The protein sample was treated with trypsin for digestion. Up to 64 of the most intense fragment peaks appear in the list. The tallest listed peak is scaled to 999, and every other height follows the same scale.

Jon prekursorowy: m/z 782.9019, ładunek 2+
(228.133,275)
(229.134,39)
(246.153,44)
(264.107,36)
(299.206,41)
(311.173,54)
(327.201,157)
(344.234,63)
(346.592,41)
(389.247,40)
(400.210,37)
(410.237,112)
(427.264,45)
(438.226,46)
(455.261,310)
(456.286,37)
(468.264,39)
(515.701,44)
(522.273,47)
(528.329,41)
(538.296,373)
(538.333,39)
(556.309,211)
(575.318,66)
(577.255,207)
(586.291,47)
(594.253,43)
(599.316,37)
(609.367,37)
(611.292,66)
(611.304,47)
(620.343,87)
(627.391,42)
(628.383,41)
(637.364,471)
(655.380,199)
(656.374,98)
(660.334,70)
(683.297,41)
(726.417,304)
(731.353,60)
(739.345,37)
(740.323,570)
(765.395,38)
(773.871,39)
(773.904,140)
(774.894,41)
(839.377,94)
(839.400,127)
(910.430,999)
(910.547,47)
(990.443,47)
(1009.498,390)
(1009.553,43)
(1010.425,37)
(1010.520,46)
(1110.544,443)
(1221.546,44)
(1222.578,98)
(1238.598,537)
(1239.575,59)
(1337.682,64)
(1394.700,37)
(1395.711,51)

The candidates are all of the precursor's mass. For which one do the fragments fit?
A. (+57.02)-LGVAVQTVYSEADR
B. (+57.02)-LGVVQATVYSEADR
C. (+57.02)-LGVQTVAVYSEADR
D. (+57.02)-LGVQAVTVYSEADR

Candidate C: (+57.02)-LGVQTVAVYSEADR. Ion types: b and y; matched: 9 for A, 9 for B, 15 for C and 11 for D.

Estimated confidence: 0.90
Ions assigned: 228.133 -> b2, 299.206 -> a3, 327.201 -> b3, 427.264 -> a4, 455.261 -> b4, 538.296 -> b5-H2O, 556.309 -> b5, 577.255 -> y5, 611.292 -> y11-NH3++, 637.364 -> b6-H2O, 655.380 -> b6, 660.334 -> y12-H2O++, 726.417 -> b7, 740.323 -> y6, 773.904 -> parent-H2O++, 839.400 -> y7, 910.430 -> y8, 1009.498 -> y9, 1110.544 -> y10, 1238.598 -> y11, 1337.682 -> y12, 1394.700 -> y13, 1395.711 -> y13 isotope